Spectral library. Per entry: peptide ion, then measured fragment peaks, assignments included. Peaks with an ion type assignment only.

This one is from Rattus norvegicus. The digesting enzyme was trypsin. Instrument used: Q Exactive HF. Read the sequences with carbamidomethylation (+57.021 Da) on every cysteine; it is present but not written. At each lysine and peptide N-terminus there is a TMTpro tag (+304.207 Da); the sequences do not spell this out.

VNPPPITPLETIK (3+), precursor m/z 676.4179
183.1491	23	internal PI-28
211.1441	16	internal PI
305.2145	7	whole tag
312.1918	4	internal PIT
340.1867	12	internal PLE
376.2878	4	a1
404.2827	17	b1
409.2449	4	internal PPIT
441.2345	8	internal TPLE
451.3199	58	y1
490.3302	3	a2
502.8192	4	y6^2
506.2980	8	internal PPPIT
518.3259	100	b2
564.4041	22	y2
615.3788	34	b3
665.4522	29	y3
712.4330	18	b4
776.4836	6	y4-18
794.4949	24	y4
809.4888	8	b5
894.5744	5	a6
907.5792	7	y5
922.5685	13	b6
986.6215	7	y6-18
1005.6143	6	b7-18
1023.6162	25	b7
Match probability: 99%